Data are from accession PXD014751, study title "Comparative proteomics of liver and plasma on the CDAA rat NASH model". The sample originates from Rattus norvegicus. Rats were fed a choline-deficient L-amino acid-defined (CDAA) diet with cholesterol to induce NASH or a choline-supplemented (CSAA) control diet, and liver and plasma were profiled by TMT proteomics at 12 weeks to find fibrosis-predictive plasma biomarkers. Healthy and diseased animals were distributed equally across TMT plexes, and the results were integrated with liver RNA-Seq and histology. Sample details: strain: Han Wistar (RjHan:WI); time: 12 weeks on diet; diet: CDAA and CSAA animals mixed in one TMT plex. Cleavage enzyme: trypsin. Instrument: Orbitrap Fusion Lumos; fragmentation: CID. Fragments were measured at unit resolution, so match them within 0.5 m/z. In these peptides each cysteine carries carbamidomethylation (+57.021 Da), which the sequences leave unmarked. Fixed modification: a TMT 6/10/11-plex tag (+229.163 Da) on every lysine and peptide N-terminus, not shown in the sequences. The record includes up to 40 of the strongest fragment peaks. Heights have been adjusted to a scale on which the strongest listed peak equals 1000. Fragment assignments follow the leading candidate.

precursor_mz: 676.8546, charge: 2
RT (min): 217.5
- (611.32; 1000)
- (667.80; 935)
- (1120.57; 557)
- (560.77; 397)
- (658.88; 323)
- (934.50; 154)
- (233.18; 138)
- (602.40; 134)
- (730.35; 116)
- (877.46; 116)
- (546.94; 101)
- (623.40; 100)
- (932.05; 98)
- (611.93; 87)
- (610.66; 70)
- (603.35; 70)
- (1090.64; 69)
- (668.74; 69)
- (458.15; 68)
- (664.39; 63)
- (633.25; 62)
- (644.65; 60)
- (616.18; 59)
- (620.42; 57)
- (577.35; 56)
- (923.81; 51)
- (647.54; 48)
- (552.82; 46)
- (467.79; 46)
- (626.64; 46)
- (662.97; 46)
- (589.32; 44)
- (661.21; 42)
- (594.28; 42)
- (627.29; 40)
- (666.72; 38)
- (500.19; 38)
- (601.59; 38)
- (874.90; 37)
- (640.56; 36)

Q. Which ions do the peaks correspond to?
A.
y2 +TL	233.18
y5 +FGW	623.40
b3 +QAA	500.19
b5 +TE	730.35
b6 +F	877.46
b7 +G	934.50
b8 +W	1120.57
y4-H2O	458.15
p-H2O^2+	667.80

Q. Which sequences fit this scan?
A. QAATEFGWTL, probability 99%

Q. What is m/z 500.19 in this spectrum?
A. It is b3 at m/z 500.19: the first 3 residues (QAA), charge 1+.

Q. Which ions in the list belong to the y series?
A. y2 and y5.

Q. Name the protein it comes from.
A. 6-phosphogluconate dehydrogenase, decarboxylating (Pgd, P85968), residues 344 to 353; the same sequence is also encoded elsewhere (other genes: 1).

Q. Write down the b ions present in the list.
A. b3, b5, b6, b7 and b8.